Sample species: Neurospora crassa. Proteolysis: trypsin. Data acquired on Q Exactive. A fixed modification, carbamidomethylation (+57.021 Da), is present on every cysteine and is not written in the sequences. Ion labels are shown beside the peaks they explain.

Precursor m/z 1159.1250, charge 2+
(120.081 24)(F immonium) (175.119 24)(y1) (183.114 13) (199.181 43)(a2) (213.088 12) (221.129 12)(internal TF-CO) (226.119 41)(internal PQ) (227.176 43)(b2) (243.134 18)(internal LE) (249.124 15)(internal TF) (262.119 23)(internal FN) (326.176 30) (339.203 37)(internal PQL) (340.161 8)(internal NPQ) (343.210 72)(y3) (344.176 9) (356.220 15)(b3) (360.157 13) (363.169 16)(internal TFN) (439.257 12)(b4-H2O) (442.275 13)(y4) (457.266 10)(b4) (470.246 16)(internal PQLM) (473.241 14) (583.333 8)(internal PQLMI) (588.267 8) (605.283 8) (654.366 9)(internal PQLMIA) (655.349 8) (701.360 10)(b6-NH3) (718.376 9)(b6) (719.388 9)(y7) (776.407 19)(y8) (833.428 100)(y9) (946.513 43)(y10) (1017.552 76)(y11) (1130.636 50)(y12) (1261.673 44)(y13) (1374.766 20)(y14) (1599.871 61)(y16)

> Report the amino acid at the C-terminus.
Arginine (R).

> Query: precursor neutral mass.
Evaluating 2 × (m/z − 1.00728) gives 2316.235 Da.

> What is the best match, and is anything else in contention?
#1 ILETFNPQLMIAIGGGGYVPAR | 99%

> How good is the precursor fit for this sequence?
Calc. m/z 1159.1223, error +2.3 ppm.

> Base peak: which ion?
At m/z 833.428 the ion is y9, which denotes the last 9 residues (GGGGYVPAR), charge 1+.

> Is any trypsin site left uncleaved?
Missed sites: 0.

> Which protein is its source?
Xanthine phosphoribosyltransferase 1 (NCU05542, Q7S721), residues 23 to 44.